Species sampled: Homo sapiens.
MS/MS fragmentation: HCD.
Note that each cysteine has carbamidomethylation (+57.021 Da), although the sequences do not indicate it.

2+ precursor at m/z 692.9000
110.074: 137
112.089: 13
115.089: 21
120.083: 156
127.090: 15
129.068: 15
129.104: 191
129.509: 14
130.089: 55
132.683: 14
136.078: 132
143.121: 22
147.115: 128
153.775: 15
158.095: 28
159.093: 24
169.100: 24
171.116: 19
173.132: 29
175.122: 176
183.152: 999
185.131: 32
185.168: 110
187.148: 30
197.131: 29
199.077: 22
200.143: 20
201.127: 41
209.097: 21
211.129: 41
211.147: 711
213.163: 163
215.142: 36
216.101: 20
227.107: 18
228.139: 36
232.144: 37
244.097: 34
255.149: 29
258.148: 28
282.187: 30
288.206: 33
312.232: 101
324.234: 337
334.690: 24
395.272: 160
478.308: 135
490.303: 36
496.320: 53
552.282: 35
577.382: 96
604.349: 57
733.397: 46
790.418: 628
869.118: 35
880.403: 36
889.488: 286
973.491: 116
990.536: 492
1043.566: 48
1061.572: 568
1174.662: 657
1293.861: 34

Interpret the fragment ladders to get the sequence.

For the precursor at m/z 692.9000 in charge state 2+, the neutral mass is 1383.785 Da.

y series read C-terminus first; origin at water plus a proton (19.018):
y1 175.122: +156.104 = R
y2 288.206: +113.084 = L/I
y4 490.303: +202.097 = a mass that would fit A + M, or T + T
y5 604.349: +114.046 = N
y6 733.397: +129.048 = E
y7 790.418: +57.021 = G
y8 889.488: +99.070 = V
y9 990.536: +101.048 = T
y10 1061.572: +71.036 = A
y11 1174.662: +113.090 = L/I
What remains between the final y ion and the whole peptide (MH+)? 210.13 = a mass that would fit L/I + P

b series, reading in from the N-terminus, initial value a proton (1.007):
b2 211.147: +210.140 = a mass that would fit L/I + P
b3 324.234: +113.087 = L/I
b4 395.272: +71.038 = A
b5 496.320: +101.048 = T

Sequence with mass gaps: (210.140 Da)LATVGEN(202.097 Da)LR. Mass does not tell L from I, so L stands for either.

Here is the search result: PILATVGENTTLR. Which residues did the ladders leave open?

PI weighs 210.137, for the gap of 210.140.
TT weighs 202.095, for the gap of 202.097.
Peptide mass: 1383.772 Da (calculated).

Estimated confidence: 0.99
Matched peaks: 175.12 y1, 288.21 y2, 490.30 y4, 604.35 y5, 733.40 y6, 790.42 y7, 889.49 y8, 990.54 y9, 1061.57 y10, 1174.66 y11, 211.15 b2, 324.23 b3, 395.27 b4, 496.32 b5, 158.10 y1-NH3, 1043.57 y10-H2O, 478.31 b5-H2O, 577.38 b6-H2O, 183.15 a2, 173.13 internal TV-CO, 185.13 internal LA, 187.15 internal TL-CO, 197.13 internal TL-H2O, 201.13 internal TV, 215.14 internal TL, 216.10 internal NT, 244.10 internal EN, 258.15 internal TVG, 112.09 imm R-NH3